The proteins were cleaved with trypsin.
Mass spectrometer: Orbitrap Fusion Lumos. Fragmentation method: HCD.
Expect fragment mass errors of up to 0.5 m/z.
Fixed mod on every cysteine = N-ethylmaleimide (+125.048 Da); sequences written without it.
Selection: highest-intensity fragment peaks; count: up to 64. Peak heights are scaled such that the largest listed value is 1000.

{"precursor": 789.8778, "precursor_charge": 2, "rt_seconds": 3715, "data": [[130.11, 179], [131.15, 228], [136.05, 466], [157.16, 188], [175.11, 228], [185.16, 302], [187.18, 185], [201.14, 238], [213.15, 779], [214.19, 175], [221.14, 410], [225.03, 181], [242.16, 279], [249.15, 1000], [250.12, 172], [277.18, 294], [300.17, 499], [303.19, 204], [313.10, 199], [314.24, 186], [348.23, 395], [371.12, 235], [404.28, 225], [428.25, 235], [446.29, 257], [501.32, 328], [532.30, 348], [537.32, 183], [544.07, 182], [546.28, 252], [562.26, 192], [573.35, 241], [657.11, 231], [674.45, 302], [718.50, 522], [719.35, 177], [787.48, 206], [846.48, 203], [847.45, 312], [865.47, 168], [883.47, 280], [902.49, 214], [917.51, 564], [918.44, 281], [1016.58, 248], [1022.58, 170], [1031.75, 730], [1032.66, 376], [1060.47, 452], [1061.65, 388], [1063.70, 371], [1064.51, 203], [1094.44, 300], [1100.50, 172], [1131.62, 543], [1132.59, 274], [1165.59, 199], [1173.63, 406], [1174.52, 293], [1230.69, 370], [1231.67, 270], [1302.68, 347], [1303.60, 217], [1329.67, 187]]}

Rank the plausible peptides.
YLECSALQQDGVK 99%

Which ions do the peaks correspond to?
[(249.15, "a(2)"), (1173.63, "y(10)"), (1302.68, "y(11)"), (674.45, "y(6)"), (277.18, "b(2)"), (1174.52, "y(10) M+1"), (546.28, "y(5)"), (1016.58, "b(8)-NH3"), (1303.60, "y(11) M+1"), (787.48, "y(7)"), (303.19, "y(3)"), (130.11, "y(1)-NH3")]

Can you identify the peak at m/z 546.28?
m/z 546.28: y(5), the last 5 residues (QDGVK), charge 1+.

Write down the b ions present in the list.
b2.

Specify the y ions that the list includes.
y3, y5, y6, y7, y10 and y11.